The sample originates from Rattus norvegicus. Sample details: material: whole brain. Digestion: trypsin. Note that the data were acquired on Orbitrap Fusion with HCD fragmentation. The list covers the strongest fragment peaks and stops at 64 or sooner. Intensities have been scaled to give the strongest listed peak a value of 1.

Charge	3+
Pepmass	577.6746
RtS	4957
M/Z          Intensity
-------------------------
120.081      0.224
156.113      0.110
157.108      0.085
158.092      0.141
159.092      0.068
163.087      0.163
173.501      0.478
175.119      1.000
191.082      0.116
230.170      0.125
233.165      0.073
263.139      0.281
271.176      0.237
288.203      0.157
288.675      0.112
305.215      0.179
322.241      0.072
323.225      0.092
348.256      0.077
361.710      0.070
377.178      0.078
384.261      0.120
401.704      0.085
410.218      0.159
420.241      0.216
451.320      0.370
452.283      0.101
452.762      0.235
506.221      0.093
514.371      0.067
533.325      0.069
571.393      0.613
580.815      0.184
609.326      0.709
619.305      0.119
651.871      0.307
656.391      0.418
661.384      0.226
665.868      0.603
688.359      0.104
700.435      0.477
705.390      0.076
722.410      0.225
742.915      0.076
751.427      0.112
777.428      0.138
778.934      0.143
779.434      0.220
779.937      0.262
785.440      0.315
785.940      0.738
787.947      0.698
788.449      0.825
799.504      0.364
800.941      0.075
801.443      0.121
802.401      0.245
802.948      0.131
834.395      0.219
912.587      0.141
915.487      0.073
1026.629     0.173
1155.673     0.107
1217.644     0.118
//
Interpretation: (+304.21)-DRENLVEGLLLR (very high)
PTMs: a TMTpro tag on the N-terminus; Formula: C69[13C]7H132N20[15N]2O23; Monoisotopic mass: 1730.0011 Da; Error: +0.5 ppm; Bond coverage: 11 of 11; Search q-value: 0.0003; Precursor neutral mass: 1730.002 Da; Order not fixed by the main ion series: none
Marked peaks: y1-H2O = 157.108, y1-NH3 = 158.092, y1 = 175.119, y2-NH3 = 271.176, y2 = 288.203, b2^2+ = 288.675, cleaved tag = 305.215, y3-NH3 = 384.261, b4-NH3^2+ = 401.704, b4^2+ = 410.218, b1 = 420.241, y4 = 514.371, y5 = 571.393, b7^2+ = 580.815, b8^2+ = 609.326, y11^2+ = 656.391, b9^2+ = 665.868, b3-NH3 = 688.359, y6 = 700.435, b3 = 705.390, b10^2+ = 722.410, y7 = 799.504, b4-NH3 = 802.401, y8 = 912.587, b5-NH3 = 915.487, y9 = 1026.629, y10 = 1155.673, b8 = 1217.644